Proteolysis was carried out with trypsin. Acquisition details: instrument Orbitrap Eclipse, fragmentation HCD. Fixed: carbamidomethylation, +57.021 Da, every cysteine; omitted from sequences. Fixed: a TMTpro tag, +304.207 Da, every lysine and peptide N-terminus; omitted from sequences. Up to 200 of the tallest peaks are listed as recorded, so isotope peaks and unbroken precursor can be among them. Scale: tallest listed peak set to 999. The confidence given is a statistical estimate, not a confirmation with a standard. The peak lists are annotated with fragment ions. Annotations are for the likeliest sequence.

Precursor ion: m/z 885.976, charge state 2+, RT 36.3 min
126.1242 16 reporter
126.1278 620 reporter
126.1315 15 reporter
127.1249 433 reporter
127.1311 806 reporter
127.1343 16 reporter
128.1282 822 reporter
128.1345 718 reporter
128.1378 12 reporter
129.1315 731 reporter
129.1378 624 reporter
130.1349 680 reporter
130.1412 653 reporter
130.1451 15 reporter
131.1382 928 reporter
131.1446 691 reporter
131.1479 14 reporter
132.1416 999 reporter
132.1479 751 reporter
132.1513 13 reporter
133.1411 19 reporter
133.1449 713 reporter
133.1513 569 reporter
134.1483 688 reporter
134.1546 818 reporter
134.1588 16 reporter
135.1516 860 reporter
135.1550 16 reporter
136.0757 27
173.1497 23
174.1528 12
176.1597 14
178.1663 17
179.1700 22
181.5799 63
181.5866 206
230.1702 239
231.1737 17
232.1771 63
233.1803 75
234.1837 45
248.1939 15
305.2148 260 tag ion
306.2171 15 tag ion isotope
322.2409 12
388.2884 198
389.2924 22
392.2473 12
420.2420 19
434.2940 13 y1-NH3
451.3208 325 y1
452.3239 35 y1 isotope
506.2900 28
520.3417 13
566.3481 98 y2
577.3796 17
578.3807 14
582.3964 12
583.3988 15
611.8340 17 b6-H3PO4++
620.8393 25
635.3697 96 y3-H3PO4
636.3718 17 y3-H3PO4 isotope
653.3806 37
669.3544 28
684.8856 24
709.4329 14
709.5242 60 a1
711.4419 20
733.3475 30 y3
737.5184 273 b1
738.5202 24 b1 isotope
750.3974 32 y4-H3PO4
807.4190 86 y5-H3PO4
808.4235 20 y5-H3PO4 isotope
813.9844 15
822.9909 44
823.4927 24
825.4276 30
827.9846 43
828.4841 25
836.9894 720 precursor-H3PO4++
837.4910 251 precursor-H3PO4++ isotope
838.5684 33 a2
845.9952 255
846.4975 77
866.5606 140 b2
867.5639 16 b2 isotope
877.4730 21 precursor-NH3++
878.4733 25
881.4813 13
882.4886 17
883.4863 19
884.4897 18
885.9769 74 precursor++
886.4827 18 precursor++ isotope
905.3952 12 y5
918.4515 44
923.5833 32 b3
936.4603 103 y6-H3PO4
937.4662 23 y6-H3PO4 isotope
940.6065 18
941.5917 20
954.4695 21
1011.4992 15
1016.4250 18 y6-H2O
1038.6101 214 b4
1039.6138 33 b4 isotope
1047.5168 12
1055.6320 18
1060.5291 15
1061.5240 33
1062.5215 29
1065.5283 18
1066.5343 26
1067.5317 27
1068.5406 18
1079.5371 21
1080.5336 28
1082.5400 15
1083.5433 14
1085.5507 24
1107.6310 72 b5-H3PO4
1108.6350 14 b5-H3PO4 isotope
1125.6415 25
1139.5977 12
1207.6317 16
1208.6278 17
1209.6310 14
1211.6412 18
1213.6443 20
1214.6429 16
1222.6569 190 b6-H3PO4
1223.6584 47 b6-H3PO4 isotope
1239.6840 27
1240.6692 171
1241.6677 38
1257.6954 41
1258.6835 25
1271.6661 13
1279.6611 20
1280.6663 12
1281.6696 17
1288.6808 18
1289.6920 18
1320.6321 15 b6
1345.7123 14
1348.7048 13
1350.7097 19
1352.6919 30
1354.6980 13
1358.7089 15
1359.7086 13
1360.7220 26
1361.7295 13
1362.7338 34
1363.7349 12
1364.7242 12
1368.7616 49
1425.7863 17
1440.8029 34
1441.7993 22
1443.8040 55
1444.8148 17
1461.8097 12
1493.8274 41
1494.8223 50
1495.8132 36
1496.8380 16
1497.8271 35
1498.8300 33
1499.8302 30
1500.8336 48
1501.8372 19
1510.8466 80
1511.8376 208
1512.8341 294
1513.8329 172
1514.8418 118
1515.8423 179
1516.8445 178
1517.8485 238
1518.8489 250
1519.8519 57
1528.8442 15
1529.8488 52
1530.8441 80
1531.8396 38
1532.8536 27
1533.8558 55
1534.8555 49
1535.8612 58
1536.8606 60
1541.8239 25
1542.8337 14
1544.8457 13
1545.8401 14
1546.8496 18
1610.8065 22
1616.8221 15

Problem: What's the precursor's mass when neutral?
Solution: 1769.937 Da, i.e. (m/z − 1.00728) × 2.

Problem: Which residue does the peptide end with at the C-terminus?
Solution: K, lysine.

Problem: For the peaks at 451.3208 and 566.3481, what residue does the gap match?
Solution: The gap is 115.0273, which matches aspartate (D), residue mass 115.0269.

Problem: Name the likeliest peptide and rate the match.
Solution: KEGDS(ph)DK
Match probability: 99%
Alternatives: none in contention

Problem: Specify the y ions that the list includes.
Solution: y1, y2, y3 and y5.

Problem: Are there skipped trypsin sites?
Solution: 1, on the C-terminal side of K1.